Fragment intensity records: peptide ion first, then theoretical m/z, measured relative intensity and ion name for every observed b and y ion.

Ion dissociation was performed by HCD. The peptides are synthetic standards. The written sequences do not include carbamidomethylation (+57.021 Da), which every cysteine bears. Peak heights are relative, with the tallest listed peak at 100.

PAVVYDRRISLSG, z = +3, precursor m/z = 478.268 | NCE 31
(163.071, 4.0) [y2] (169.097, 13.0) [b2] (268.166, 3.0) [b3] (394.741, 21.0) [y7^2] (452.254, 1.0) [y8^2] (533.786, 4.0) [y9^2]
(579.325, 1.0) [b10^2] (583.320, 21.0) [y10^2] (632.373, 2.0) [y6] (632.854, 65.0) [y11^2] (668.373, 100.0) [y12^2] (679.383, 1.0) [b12^2]

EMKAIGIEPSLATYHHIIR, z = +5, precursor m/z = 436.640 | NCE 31
(175.119, 30.0) [y1] (269.677, 25.0) [y4^2] (280.161, 7.0) [y6^3] (288.203, 19.0) [y2] (338.206, 55.0) [y5^2] (401.287, 42.0) [y3]
(419.738, 22.0) [y6^2] (436.579, 17.0) [y11^3] (436.731, 4.0) [b8^2] (460.222, 4.0) [b4] (470.262, 47.0) [y7^2] (505.780, 83.0) [y8^2]
(538.346, 100.0) [y4] (562.322, 30.0) [y9^2] (573.307, 3.0) [b5] (585.315, 4.0) [b11^2] (605.838, 45.0) [y10^2] (630.328, 9.0) [b6]
(631.329, 3.0) [b17^3] (654.365, 7.0) [y11^2] (675.405, 53.0) [y5] (743.412, 7.0) [b7] (838.468, 23.0) [y6] (872.455, 6.0) [b8]
(939.516, 19.0) [y7] (1010.553, 15.0) [y8]

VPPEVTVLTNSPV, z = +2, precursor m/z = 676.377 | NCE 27
(118.086, 1.0) [y1] (197.128, 8.0) [b2] (215.139, 100.0) [y2] (302.171, 15.0) [y3] (416.214, 3.0) [y4] (423.224, 10.0) [b4]
(517.262, 5.0) [y5] (522.292, 4.0) [b5] (623.340, 7.0) [b6] (630.346, 5.0) [y6] (722.408, 12.0) [b7] (835.492, 16.0) [b8]
(936.540, 4.0) [b9] (1050.583, 4.0) [b10] (1137.615, 19.0) [b11]

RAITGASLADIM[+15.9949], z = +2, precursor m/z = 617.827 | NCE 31
(166.053, 80.0) [y1] (279.137, 29.0) [y2] (329.188, 3.0) [b7^2] (341.230, 5.0) [b3] (385.730, 5.0) [b8^2] (394.164, 6.0) [y3]
(421.248, 7.0) [b9^2] (442.277, 3.0) [b4] (465.201, 4.0) [y4] (478.762, 4.0) [b10^2] (499.299, 2.0) [b5] (570.336, 11.0) [b6]
(578.285, 1.0) [y5] (657.368, 15.0) [b7] (770.452, 15.0) [b8] (841.489, 23.0) [b9] (956.516, 100.0) [b10] (1069.600, 26.0) [b11]

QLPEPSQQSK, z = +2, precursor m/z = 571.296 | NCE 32
(147.113, 1.0) [y1] (234.145, 3.0) [y2] (242.150, 17.0) [b2] (337.677, 11.0) [y6^2] (362.203, 3.0) [y3] (450.725, 28.0) [y8^2]
(490.262, 3.0) [y4] (507.267, 2.0) [y9^2] (577.294, 4.0) [y5] (674.347, 100.0) [y6] (803.389, 7.0) [y7] (900.442, 79.0) [y8]

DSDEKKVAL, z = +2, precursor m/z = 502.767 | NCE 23
(132.102, 13.0) [y1] (203.066, 18.0) [b2] (203.139, 39.0) [y2] (302.207, 3.0) [y3] (318.093, 12.0) [b3] (344.224, 11.0) [y6^2]
(401.737, 33.0) [y7^2] (430.302, 8.0) [y4] (437.219, 73.0) [b8^2] (445.253, 100.0) [y8^2] (447.136, 9.0) [b4] (558.397, 13.0) [y5]
(575.231, 1.0) [b5] (687.440, 9.0) [y6] (703.326, 7.0) [b6] (802.394, 17.0) [b7] (873.431, 6.0) [b8]

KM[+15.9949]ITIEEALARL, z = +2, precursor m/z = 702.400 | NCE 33
(132.102, 10.8) [y1] (276.138, 48.6) [b2] (288.203, 8.1) [y2] (359.240, 13.5) [y3] (389.222, 23.0) [b3] (457.769, 2.7) [y8^2]
(472.324, 13.5) [y4] (490.269, 9.5) [b4] (543.361, 25.7) [y5] (603.353, 9.5) [b5] (636.853, 9.5) [b11^2] (638.352, 4.1) [y11^2]
(672.404, 37.8) [y6] (732.396, 4.1) [b6] (801.446, 73.0) [y7] (861.439, 2.7) [b7] (914.531, 50.0) [y8] (932.476, 4.1) [b8]
(1015.578, 100.0) [y9] (1128.662, 82.4) [y10] (1275.698, 16.2) [y11]

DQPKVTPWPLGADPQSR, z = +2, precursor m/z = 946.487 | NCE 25
(244.093, 6.7) [b2] (487.262, 100.0) [y4] (568.309, 40.0) [b5] (669.357, 33.3) [b6] (824.944, 93.3) [y15^2] (888.973, 33.3) [y16^2]
(940.485, 20.0) [y9] (1223.617, 40.0) [y11] (1324.664, 20.0) [y12] (1405.711, 13.3) [b13]

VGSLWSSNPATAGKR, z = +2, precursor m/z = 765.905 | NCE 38
(157.097, 14.0) [b2] (175.119, 24.0) [y1] (244.129, 38.0) [b3] (303.214, 3.0) [y2] (350.709, 2.0) [y7^2] (357.213, 4.0) [b4]
(360.235, 6.0) [y3] (431.272, 8.0) [y4] (451.246, 1.0) [y9^2] (532.320, 8.0) [y5] (543.293, 4.0) [b5] (587.802, 3.0) [y11^2]
(603.357, 6.0) [y6] (630.325, 3.0) [b6] (700.410, 65.0) [y7] (814.453, 20.0) [y8] (901.485, 39.0) [y9] (988.517, 100.0) [y10]
(1174.596, 52.0) [y11] (1287.680, 3.0) [y12] (1374.712, 2.0) [y13] (1431.734, 1.0) [y14]